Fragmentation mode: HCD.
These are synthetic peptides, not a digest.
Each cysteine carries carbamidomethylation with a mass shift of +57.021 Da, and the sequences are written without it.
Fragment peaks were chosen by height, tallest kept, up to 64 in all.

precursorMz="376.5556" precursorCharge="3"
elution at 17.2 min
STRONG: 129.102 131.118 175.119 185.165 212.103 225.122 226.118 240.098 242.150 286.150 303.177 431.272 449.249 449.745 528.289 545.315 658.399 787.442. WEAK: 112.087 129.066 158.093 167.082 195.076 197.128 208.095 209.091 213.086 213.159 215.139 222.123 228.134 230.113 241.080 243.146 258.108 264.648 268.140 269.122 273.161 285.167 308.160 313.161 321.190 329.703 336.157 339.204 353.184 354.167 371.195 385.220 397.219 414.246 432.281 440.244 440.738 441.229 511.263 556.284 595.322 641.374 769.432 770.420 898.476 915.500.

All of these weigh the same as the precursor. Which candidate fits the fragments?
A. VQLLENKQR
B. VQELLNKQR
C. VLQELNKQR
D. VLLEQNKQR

The answer is C, VLQELNKQR. Matched b and y ions by option: 7 for A, 8 for B, 10 for C and 7 for D.

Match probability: 99%
Peaks accounted for:
658.40	y5
545.32	y4
787.44	y6
175.12	y1
185.17	a2
431.27	y3
303.18	y2
449.75	y7-NH3++
449.25	y7-H2O++
528.29	y4-NH3
240.10	int. QE-H2O
242.15	int. LQ
286.15	y2-NH3
641.37	y5-NH3
243.15	int. NK
898.48	y7-NH3
230.11	int. QE-CO
371.20	int. LQE
258.11	int. QE
414.25	y3-NH3
770.42	y6-NH3
915.50	y7
769.43	y6-H2O
353.18	int. LQE-H2O
273.16	y4++
112.09	imm. R-NH3
329.70	y5++
385.22	y6-H2O++
213.16	b2
158.09	y1-NH3
321.19	y5-NH3++
264.65	y4-NH3++
228.13	int. LN
285.17	y2-H2O